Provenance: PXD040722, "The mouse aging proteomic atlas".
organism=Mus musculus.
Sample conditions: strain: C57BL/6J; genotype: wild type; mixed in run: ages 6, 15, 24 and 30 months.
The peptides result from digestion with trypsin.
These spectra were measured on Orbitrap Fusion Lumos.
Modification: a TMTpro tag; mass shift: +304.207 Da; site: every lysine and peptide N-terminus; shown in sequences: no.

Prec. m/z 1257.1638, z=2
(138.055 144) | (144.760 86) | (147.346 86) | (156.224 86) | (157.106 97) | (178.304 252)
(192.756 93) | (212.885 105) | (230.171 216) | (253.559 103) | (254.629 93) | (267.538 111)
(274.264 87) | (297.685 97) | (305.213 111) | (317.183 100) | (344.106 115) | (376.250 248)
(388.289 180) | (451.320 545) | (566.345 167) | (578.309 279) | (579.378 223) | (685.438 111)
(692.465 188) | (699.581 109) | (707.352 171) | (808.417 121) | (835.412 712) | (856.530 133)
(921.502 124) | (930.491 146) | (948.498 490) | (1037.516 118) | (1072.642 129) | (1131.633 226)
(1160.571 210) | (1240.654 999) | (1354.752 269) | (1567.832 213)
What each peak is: 305.213 intact tag; 376.250 b(1); 451.320 y(1); 578.309 b(3); 579.378 y(2); 692.465 y(3); 707.352 b(4); 835.412 b(5); 930.491 b(6)-H2O; 948.498 b(6); 1160.571 b(8)
Leading candidate: ASDEQIPDPWSQYLQK
Estimated confidence: near certain, 99%
Elemental formula: C101[13C]14H175N23[15N]4O35
Theoretical neutral mass: 2512.3095 Da
Mass error: +1.4 ppm
Neutral mass: 2512.313 Da
Residues whose order the peaks leave open: S2-D3, P7-D8, P9-Y13